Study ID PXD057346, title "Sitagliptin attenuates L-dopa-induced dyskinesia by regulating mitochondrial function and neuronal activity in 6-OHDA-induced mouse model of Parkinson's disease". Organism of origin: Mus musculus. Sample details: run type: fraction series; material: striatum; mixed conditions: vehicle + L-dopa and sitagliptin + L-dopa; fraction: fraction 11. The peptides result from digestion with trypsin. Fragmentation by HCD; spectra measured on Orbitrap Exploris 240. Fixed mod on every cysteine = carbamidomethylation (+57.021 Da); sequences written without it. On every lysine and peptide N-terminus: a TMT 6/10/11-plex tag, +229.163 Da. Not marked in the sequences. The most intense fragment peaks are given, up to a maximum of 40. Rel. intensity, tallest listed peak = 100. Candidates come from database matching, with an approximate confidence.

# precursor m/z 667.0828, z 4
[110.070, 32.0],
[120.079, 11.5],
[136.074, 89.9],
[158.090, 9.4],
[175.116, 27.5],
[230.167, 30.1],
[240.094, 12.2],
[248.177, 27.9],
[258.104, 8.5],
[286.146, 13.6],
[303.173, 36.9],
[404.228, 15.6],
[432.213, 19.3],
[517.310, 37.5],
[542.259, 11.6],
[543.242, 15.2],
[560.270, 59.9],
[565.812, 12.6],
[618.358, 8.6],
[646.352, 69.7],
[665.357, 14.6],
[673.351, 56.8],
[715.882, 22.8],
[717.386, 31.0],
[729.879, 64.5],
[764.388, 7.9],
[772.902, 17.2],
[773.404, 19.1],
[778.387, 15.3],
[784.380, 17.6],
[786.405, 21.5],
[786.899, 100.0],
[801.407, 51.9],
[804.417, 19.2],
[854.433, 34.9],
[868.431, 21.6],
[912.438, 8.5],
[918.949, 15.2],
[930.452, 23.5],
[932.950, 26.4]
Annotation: 175.12 (y1 +R); 303.17 (y2 +Q); 432.21 (y3 +E); 560.27 (y4 +Q); 673.35 (y5 +L); 801.41 (y6 +Q); 930.45 (y7 +E); 404.23 (b2 +SS); 517.31 (b3 +L); 646.35 (b4 +E); 717.39 (b5 +A); 804.42 (b6 +S); 565.81 (b9++ +LGR); 665.36 (b11++ +AQ); 729.88 (b12++ +E); 786.90 (b13++ +N); 868.43 (b14++ +Y); 932.95 (b15++ +E); 158.09 (y1-NH3); 286.15 (y2-NH3); 542.26 (y4-H2O); 543.24 (y4-NH3); 784.38 (y6-NH3); 912.44 (y7-H2O); 786.41 (b6-H2O); 778.39 (b13-NH3++); 618.36 (a4); 240.09 (int. QE-H2O); 258.10 (int. QE); 136.07 (imm(Y)); 230.17 (cleaved tag)
Best candidate: SSLEASLGRAQENYEQLQEQR (confidence 99%)
Formula: C108[13C]4H182N33[15N]O41; Calculated monoisotopic mass: 2664.3306 Da; Error: -10.7 ppm; Share of listed intensity explained: 83%; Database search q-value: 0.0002; From protein: Coiled-coil domain-containing protein 177 (Ccdc177, Q3UHB8); Species: Mus musculus; Neutral mass: 2664.302 Da; Order not shown by the fragments: S1-S2, L7-R9, A10-Q11